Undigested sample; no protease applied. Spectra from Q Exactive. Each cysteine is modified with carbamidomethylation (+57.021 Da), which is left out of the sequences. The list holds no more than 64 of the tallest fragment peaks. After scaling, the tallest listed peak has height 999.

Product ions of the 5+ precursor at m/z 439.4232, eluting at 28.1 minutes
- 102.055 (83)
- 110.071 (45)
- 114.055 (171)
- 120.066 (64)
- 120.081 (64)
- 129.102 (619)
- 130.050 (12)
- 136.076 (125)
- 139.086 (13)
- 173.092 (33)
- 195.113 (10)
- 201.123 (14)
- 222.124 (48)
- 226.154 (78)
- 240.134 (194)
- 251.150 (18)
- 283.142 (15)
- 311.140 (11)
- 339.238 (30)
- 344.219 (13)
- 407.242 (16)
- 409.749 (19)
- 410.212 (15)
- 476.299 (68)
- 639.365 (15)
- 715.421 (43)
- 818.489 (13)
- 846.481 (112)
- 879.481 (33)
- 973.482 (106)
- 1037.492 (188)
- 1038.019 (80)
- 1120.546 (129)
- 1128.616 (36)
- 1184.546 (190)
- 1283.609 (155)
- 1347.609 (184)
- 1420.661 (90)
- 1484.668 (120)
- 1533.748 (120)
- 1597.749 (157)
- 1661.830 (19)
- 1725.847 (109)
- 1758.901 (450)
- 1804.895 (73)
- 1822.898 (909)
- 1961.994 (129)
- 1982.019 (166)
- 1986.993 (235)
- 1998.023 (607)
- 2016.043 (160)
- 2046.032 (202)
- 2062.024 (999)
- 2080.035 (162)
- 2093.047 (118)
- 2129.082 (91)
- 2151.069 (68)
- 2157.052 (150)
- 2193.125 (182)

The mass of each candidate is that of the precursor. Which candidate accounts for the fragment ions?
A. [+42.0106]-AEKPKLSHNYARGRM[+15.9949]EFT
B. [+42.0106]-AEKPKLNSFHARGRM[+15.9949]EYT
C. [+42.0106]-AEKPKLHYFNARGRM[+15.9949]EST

Answer: C
Match counts for b and y ions: 7 for A, 8 for B and 11 for C.

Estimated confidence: 99%
Assigned peaks: 102.055 is y1-H2O+ | 110.071 is immonium H | 114.055 is b1+ | 120.066 is y1+ | 120.081 is immonium F | 136.076 is immonium Y | 226.154 is int(KP) | 251.150 is int(LH) | 311.140 is y5-H2O++ | 339.238 is int(PKL) | 476.299 is int(PKLH) | 639.365 is int(PKLHY) | 818.489 is a7+ | 846.481 is b7+ | 973.482 is y9-CH4SO+ | 1120.546 is y10-CH4SO+ | 1184.546 is y10+ | 1283.609 is y11-CH4SO+ | 1347.609 is y11+ | 1420.661 is y12-CH4SO+ | 1484.668 is y12+ | 1533.748 is y13-CH4SO+ | 1597.749 is y13+ | 1725.847 is y14+ | 1758.901 is y15-CH4SO+ | 1804.895 is y15-H2O+ | 1822.898 is y15+ | 1986.993 is b16+ | 2016.043 is y17-CH4SO+ | 2062.024 is y17-H2O+ | 2080.035 is y17+